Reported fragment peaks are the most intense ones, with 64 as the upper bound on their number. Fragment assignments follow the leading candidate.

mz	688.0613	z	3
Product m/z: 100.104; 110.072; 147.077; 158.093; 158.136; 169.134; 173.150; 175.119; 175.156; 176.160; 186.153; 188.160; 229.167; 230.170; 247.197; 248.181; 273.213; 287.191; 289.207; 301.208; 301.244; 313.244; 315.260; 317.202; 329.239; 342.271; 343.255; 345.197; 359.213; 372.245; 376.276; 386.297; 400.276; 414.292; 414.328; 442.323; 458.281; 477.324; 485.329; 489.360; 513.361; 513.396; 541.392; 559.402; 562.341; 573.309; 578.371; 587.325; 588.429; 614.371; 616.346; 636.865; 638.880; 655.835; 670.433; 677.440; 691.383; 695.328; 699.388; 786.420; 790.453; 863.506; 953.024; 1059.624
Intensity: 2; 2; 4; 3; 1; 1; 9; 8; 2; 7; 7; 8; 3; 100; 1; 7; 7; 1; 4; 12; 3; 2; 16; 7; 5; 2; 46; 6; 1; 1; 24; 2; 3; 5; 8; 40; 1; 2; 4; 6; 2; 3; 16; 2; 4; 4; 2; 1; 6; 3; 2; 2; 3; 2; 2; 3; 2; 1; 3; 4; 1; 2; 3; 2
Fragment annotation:
y1+	376.276
y3+	562.341
y4+	691.383
y5+	790.453
y7++	638.880
b1+	301.208
b2+	414.292
b3+	485.329
b4+	614.371
b6+	786.420
b8++	636.865
a1+	273.213
a2+	386.297
intact tag	230.170
Candidate sequences:
- [+229.1629]-ALAEGDK[+229.1629]EVEGEK[+229.1629] [99%]
Formula: C81[13C]12H155N18[15N]3O30
Backbone bonds with an ion: 9 of 12
Observed mass: 2061.162 Da
Order not fixed by the main ion series: G5-D6, K7-E8, G11-E12
Another precursor seems to contribute: [+229.1629]-SPVADVTTK[+229.1629] [z=2] - y2+ 477.324, y3+ 578.371, y4+ 677.440, b5+ 699.388, y6+ 863.506, y8+ 1059.624

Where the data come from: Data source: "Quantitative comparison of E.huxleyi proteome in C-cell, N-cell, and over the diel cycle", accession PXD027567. The sample was sourced from Emiliania huxleyi. Proteins were subjected to digestion with trypsin. Which instrument and fragmentation? Q Exactive HF and HCD.